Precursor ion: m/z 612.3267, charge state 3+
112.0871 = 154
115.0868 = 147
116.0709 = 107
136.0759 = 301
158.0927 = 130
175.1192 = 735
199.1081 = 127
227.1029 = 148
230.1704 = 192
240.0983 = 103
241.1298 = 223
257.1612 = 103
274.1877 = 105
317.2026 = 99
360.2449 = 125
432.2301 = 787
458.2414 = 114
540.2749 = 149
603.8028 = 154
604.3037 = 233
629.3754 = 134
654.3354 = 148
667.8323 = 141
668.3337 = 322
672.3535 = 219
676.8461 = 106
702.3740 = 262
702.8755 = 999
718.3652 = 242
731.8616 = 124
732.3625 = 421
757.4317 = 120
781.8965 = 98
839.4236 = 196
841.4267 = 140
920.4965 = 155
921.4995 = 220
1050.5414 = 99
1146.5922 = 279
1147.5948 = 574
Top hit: (tmt)-SDTRPEYQQQVVR [99%]
From protein: SD01848p (CPT2, Q8MQY1)
Taxon: Drosophila melanogaster
Measured neutral mass: 1833.958 Da
Order not shown by the fragments: T3-R4, P5-E6
Fragment matches: y1 at 175.1192 | y2 at 274.1877 | y5 at 629.3754 | y6 at 757.4317 | y7 at 920.4965 | y9 at 1146.5922 | y11++ at 702.3740 | b1 at 317.2026 | b2 at 432.2301 | b6++ at 458.2414 | b8++ at 603.8028 | b9++ at 667.8323 | b10++ at 731.8616 | y1-NH3 at 158.0927 | y2-NH3 at 257.1612 | b4-NH3 at 672.3535 | internal-PE-CO at 199.1081 | internal-PE at 227.1029 | imm. R-NH3 at 112.0871 | imm. Y at 136.0759 | whole tag at 230.1704

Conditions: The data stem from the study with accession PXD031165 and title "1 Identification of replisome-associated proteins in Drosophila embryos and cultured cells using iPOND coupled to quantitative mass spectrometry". The material is from Drosophila melanogaster. Conditions of this sample: extract: iPOND streptavidin pull-down of EdU-labelled nascent chromatin; multiplexed conditions: EdU pulse and thymidine chase replicates. Proteins were cut into peptides with trypsin. Precursor fragmentation: HCD.